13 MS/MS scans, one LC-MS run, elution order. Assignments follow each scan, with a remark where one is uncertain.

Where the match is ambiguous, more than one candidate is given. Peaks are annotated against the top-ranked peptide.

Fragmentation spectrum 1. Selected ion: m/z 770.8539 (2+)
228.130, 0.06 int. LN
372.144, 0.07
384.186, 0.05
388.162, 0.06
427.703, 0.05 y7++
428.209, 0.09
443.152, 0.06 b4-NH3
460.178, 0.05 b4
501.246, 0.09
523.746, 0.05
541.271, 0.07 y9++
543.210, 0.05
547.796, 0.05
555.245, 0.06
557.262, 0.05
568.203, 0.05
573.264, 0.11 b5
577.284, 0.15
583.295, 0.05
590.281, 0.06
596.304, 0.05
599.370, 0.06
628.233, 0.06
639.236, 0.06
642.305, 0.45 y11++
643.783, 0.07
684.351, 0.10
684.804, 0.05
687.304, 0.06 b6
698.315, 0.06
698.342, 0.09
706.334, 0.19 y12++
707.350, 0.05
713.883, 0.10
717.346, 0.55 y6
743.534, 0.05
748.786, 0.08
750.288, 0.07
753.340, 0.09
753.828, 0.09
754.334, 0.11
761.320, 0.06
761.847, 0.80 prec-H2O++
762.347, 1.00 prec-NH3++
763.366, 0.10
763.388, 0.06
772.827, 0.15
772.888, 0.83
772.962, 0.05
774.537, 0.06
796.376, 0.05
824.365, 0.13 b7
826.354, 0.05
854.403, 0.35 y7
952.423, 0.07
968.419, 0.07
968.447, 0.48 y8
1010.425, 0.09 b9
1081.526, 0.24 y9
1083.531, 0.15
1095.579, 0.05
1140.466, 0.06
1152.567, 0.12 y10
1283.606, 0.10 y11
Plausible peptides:
#1 EQMALNHGEEQVR	0.99
Mods: none
Intensity explained: 56%

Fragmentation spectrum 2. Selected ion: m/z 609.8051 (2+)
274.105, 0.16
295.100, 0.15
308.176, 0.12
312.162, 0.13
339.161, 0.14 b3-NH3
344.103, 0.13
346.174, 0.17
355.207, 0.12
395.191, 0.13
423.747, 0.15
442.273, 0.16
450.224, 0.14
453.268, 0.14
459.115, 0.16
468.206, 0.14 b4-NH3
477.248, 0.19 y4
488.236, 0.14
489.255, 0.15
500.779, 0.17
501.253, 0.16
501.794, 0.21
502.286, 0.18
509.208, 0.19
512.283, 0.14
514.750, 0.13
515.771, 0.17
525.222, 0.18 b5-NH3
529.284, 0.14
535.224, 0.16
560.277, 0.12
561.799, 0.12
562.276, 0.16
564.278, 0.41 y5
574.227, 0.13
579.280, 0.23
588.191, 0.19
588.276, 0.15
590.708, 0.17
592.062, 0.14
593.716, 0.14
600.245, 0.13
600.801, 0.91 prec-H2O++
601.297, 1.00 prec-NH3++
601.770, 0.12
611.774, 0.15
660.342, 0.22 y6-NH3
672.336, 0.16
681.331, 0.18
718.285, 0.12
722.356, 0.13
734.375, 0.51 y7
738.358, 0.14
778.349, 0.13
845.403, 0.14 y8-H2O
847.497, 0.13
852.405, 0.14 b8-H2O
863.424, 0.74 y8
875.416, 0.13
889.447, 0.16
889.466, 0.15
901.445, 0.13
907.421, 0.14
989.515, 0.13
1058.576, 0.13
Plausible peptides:
#1 QNIEGISQAMK	0.90
Mods: none
Intensity explained: 38%

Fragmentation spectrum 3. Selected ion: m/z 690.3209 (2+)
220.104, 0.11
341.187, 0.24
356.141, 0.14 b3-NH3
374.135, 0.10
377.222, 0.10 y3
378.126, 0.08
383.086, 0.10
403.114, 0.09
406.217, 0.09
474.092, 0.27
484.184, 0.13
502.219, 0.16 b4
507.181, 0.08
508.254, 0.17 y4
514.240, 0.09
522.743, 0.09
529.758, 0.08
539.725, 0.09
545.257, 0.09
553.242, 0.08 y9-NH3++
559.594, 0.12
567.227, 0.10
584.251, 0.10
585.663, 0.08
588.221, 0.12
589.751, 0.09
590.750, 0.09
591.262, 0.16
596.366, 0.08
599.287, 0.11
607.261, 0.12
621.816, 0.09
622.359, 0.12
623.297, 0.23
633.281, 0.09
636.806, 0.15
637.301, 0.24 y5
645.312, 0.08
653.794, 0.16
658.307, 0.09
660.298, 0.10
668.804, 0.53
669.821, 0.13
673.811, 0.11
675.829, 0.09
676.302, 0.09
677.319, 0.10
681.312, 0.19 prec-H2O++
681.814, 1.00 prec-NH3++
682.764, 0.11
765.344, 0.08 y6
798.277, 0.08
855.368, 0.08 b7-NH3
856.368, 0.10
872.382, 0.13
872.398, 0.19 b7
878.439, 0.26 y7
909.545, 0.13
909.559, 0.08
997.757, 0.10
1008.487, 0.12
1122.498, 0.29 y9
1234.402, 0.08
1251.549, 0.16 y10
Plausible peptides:
#1 KEDELQEMMVK	0.99
Mods: none
Intensity explained: 35%

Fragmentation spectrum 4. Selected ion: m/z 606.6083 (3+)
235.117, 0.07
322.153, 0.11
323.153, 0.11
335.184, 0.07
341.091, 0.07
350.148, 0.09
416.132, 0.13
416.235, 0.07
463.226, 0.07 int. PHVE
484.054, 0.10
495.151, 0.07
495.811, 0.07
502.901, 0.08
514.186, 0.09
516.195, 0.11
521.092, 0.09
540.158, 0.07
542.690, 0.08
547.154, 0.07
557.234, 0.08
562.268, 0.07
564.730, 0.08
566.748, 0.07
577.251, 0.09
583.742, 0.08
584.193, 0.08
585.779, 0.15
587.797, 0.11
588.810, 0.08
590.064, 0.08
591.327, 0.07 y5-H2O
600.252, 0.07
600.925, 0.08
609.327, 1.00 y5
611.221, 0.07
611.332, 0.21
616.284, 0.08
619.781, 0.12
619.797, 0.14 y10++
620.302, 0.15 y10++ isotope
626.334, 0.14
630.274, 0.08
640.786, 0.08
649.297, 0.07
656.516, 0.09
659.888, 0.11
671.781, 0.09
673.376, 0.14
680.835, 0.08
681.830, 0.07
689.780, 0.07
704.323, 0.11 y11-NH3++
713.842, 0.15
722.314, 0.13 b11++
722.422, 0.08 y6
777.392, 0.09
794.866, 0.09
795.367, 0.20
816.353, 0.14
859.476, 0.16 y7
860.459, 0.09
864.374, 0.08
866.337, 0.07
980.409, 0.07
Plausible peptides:
#1 TEYWTMM(ox)HIPHVEK	0.45
#2 TEYWTM(ox)MHIPHVEK	0.45
The doubt is over which residue is modified.

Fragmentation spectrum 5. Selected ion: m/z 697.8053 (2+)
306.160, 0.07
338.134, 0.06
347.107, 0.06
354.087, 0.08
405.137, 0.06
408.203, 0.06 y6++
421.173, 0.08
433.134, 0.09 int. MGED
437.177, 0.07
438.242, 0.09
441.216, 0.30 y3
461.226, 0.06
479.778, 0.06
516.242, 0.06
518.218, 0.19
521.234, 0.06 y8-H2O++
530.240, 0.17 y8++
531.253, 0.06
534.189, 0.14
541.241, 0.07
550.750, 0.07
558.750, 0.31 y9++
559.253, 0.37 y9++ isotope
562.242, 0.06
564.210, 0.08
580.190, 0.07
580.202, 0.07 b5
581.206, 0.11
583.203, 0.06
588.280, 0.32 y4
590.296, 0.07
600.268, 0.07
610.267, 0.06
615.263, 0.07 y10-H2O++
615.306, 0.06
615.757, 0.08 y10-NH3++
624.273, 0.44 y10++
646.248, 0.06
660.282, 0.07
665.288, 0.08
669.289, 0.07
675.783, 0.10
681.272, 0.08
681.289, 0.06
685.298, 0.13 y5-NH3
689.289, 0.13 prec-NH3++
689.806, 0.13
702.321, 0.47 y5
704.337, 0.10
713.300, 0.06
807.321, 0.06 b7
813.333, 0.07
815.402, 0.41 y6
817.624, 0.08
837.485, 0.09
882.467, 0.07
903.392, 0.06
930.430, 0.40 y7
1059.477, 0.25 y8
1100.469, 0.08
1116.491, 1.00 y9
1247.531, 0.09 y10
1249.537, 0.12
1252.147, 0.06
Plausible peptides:
#1 FMGEDLNFHER	0.99
Mods: none
Intensity explained: 61%

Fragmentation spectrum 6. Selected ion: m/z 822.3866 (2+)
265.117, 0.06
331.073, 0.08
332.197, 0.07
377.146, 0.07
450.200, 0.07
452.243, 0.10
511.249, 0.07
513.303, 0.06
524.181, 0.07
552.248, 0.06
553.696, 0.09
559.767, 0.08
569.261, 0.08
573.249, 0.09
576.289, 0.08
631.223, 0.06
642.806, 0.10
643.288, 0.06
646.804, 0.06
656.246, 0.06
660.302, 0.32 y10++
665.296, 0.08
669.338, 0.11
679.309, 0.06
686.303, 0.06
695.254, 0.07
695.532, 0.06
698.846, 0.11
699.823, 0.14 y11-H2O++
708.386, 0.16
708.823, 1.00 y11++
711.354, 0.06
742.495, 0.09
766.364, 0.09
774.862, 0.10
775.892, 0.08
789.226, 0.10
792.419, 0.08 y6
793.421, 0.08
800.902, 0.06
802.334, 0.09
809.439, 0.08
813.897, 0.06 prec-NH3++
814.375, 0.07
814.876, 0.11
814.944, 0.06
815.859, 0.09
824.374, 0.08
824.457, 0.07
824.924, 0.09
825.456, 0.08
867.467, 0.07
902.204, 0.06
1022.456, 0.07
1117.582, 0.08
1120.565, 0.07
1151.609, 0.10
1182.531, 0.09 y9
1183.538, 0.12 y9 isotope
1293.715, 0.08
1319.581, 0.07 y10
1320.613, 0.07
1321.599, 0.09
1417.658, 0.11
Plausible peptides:
#1 NLPHC(cam)ETEIFEVR	0.90
Mods: carbamidomethylation on C5
Intensity explained: 30%

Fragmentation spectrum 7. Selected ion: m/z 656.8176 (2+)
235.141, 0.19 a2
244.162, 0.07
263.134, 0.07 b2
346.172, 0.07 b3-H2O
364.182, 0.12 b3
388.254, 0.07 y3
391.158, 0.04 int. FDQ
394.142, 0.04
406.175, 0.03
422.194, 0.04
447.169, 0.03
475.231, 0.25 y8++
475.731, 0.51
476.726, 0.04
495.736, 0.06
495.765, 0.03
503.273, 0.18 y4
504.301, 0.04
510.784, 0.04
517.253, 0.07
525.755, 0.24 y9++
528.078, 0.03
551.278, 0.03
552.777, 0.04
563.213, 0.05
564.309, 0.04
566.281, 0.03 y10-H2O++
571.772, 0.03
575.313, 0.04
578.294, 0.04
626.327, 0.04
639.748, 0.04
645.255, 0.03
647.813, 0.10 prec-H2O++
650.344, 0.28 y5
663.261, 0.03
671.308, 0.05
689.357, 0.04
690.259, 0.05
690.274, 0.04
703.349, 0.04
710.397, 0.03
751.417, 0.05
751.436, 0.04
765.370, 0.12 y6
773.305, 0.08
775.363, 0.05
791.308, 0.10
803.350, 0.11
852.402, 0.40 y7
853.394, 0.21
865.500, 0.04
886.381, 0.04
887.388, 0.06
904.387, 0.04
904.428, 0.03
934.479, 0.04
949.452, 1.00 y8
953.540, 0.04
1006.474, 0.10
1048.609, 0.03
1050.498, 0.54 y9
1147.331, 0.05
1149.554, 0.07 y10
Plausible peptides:
#1 YVTPSDFDQLK	0.99
Mods: none
Intensity explained: 57%

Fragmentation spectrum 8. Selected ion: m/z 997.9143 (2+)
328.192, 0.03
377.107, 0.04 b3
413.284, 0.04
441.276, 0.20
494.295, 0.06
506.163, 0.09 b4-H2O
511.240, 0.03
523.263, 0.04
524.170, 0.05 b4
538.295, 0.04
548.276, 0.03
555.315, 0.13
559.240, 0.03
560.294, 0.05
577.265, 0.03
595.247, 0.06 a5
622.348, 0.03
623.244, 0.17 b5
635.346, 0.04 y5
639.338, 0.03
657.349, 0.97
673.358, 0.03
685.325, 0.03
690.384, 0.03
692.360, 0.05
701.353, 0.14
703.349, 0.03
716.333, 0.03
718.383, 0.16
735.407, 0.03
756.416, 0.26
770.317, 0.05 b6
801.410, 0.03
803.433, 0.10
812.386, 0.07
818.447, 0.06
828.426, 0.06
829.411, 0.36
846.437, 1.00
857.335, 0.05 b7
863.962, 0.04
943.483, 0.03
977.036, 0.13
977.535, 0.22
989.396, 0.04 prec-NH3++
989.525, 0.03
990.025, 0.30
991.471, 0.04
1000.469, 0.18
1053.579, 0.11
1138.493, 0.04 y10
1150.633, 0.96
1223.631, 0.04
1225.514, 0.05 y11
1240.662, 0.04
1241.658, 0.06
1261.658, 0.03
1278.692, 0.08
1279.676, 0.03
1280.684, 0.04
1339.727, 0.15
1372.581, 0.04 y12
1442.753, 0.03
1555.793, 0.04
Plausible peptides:
#1 C(cam)ESFVFSGC(cam)DGNLNNFK	0.90
Mods: carbamidomethylation on C1 and carbamidomethylation on C9
Intensity explained: 9%

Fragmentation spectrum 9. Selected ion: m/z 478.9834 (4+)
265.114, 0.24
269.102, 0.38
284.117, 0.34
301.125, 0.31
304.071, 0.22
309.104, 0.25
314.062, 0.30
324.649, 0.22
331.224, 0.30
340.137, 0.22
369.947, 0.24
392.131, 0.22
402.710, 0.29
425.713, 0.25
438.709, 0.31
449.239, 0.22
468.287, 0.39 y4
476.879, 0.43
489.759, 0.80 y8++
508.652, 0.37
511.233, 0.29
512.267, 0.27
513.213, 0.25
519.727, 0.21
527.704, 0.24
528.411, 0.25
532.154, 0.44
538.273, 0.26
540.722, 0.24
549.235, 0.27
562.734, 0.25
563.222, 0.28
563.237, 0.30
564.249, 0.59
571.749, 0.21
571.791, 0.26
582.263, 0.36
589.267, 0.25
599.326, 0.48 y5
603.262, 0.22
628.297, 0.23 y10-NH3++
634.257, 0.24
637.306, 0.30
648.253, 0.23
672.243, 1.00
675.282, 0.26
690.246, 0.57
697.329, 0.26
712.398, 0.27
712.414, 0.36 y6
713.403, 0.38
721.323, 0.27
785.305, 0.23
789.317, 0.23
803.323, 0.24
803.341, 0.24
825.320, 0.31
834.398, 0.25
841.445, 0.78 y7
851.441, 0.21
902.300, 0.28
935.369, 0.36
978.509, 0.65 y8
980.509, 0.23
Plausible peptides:
#1 NALNVEMYHEIMHALK	0.90
Mods: none
Intensity explained: 18%

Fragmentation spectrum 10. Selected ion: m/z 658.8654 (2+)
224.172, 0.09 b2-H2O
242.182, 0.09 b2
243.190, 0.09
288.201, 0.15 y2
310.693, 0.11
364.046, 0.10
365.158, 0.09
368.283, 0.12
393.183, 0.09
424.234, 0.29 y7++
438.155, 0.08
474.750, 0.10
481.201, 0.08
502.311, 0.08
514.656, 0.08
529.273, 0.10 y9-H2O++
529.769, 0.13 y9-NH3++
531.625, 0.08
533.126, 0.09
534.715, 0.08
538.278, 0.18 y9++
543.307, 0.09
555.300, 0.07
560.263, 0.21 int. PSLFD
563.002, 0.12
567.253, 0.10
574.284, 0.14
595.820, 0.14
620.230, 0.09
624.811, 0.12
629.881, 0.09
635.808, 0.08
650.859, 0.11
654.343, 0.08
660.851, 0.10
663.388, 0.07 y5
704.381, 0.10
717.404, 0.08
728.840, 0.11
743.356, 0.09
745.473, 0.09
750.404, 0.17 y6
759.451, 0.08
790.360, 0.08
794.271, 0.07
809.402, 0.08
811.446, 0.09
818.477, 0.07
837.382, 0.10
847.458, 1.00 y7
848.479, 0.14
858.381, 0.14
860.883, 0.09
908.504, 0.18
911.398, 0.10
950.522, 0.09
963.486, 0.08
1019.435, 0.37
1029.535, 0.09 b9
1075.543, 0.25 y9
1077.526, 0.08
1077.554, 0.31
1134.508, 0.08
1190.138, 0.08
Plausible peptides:
#1 KLPMPSLFDIR	0.99
Mods: none
Intensity explained: 35%

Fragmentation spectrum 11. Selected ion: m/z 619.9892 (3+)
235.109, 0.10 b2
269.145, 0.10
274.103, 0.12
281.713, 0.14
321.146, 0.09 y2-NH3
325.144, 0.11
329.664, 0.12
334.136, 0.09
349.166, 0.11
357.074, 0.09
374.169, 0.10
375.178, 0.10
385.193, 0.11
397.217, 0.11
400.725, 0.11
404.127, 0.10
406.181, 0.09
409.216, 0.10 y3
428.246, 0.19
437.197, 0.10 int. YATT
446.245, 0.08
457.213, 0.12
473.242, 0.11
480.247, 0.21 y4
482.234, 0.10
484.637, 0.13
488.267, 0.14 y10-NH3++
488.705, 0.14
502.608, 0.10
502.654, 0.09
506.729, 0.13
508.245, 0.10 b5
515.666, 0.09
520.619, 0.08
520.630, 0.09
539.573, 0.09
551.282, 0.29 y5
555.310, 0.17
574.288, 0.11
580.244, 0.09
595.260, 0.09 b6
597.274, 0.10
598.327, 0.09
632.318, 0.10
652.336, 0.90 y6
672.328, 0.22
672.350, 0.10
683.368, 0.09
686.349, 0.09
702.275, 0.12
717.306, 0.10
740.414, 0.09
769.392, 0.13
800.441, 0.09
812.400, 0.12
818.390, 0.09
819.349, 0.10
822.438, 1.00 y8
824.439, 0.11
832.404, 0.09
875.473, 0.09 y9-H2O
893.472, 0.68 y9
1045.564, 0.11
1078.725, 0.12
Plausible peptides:
#1 AYATTSIASVAGLTAAAYR	0.90
Mods: none
Intensity explained: 41%

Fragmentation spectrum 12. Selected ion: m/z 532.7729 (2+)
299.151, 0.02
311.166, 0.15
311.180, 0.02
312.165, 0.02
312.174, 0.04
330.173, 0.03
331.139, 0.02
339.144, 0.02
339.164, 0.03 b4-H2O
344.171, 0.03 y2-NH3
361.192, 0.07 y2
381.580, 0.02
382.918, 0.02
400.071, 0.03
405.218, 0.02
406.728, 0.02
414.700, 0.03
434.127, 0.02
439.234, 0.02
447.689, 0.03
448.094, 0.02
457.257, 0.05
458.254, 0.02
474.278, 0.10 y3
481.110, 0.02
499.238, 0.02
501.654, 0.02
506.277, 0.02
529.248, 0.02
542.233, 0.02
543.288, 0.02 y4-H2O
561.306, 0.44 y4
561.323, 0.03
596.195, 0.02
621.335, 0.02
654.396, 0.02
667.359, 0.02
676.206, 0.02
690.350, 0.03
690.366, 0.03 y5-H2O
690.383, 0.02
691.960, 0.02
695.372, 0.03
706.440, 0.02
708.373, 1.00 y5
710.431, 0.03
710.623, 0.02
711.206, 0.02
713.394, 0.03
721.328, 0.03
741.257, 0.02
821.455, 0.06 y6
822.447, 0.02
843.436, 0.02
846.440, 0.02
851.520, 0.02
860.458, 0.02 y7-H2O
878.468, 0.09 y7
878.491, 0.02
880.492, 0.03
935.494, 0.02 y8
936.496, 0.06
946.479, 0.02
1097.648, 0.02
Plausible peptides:
#1 EGGIFSLWR	0.99
Mods: none
Intensity explained: 59%

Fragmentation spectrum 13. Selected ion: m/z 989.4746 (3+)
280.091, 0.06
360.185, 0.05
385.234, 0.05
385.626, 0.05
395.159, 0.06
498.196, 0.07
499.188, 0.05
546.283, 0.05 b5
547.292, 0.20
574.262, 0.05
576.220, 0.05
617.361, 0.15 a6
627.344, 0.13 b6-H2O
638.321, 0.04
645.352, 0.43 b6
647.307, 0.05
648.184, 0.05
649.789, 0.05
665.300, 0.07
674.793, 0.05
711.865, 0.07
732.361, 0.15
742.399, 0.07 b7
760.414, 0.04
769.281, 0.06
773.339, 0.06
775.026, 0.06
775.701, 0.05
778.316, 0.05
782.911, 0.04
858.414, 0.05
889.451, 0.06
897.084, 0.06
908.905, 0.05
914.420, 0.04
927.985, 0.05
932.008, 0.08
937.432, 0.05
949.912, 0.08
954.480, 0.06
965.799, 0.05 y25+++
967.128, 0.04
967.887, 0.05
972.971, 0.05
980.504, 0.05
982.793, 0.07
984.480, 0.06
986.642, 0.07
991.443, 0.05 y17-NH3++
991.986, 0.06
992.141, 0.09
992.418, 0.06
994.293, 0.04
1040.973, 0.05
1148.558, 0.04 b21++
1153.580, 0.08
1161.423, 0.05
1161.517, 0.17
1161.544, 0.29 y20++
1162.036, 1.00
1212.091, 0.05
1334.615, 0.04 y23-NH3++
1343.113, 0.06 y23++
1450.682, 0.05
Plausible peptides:
#1 APITYVPPEDSM(ox)DLLTTVQAHYTYPK	0.60

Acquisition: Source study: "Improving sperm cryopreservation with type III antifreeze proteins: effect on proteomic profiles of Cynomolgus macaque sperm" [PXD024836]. Experimental condition: organism: Macaca fascicularis; material: sperm. The proteins underwent trypsin digestion. The mass spectrometer used for acquisition was timsTOF Pro.